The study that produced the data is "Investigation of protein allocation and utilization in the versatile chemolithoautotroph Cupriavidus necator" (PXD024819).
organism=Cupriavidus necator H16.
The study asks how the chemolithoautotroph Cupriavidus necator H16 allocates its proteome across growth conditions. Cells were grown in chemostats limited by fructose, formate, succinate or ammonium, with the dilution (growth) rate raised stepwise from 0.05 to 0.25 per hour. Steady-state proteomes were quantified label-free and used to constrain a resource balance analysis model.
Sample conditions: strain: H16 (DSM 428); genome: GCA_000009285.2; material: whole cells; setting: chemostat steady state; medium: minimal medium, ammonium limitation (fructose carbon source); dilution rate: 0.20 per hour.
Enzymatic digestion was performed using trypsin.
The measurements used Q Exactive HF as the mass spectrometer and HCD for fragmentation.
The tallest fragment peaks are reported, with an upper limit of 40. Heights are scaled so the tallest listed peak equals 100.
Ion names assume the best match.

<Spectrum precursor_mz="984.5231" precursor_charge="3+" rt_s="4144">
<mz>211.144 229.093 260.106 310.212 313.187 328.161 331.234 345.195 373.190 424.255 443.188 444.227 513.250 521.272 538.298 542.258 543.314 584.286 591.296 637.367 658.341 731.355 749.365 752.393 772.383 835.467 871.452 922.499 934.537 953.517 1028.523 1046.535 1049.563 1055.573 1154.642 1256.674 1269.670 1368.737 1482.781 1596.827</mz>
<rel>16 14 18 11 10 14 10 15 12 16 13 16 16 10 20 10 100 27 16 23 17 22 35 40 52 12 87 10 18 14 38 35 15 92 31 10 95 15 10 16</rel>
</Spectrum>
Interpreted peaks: y3+ +AIK at 331.234; y5+ +PD at 543.314; y6+ +D at 658.341; y7+ +N at 772.383; y8+ +V at 871.452; y10+ +AI at 1055.573; y11+ +V at 1154.642; y12+ +D at 1269.670; y13+ +V at 1368.737; y14+ +N at 1482.781; y15+ +N at 1596.827; y18++ +PLV at 953.517; b3+ +MAG at 260.106; b4+ +L at 373.190; b5+ +A at 444.227; b6+ +F at 591.296; b8+ +SA at 749.365; b11+ +PSI at 1046.535; b13+ +PL at 1256.674; b8-H2O+ at 731.355; b11-H2O+ at 1028.523; a4+ at 345.195; int IP at 211.144; int NN at 229.093; int PLV at 310.212; int AGLA at 313.187; int VNN at 328.161; int PLVN at 424.255; int NNVD at 443.188; int PLVNN at 538.298; int PLVNNV at 637.367
Top hit: MAGLAFSAPSIPLVNNVDVAIVNDPDAIK
Probability correct: 0.99
Other contenders: none
Modified residues: none
Molecular formula: C132H215N33O41S
Mass error: +0.0 ppm
Bond coverage: 18 of 28
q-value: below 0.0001
Protein's organism: Cupriavidus necator
Observed mass: 2950.547 Da